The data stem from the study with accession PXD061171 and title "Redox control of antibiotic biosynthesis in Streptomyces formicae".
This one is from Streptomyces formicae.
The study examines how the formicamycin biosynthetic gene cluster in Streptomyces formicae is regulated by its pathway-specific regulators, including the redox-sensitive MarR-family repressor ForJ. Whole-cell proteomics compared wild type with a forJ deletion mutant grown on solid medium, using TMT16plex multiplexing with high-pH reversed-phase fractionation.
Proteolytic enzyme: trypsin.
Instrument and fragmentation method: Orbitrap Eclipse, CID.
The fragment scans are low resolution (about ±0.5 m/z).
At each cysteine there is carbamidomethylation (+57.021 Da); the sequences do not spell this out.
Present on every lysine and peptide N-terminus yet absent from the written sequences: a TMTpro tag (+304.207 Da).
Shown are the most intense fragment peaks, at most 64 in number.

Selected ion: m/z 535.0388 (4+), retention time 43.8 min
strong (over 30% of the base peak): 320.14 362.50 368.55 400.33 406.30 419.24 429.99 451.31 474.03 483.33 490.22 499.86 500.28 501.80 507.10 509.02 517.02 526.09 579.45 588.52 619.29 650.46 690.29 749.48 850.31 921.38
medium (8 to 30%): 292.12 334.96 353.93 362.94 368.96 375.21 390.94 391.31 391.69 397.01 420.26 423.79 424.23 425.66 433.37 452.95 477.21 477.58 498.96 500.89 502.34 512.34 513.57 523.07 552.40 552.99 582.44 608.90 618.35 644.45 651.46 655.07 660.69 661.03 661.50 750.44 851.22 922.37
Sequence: KAGHTLACAEDAER
Conf.: 0.99
Elemental formula: C77[13C]14H151N23[15N]4O29S
Precursor mass error: +0.8 ppm
Share of listed intensity explained: 20%
Bond coverage: 9 of 13
Source protein: Phospholipid/glycerol acyltransferase (KY5_4534, A0A291QD54)
Protein positions: 189-202
Organism: Streptomyces formicae
Precursor neutral mass: 2136.126 Da
Matched peaks: y3 = 375.21, y7++ = 425.66, b3++ = 433.37, y4 = 490.22, b4++ = 501.80, b5++ = 552.40, b6++ = 608.90, y5 = 619.29, b7++ = 644.45, y6 = 690.29, y7 = 850.31, y7 M+1 = 851.22, y8 = 921.38, y8 M+1 = 922.37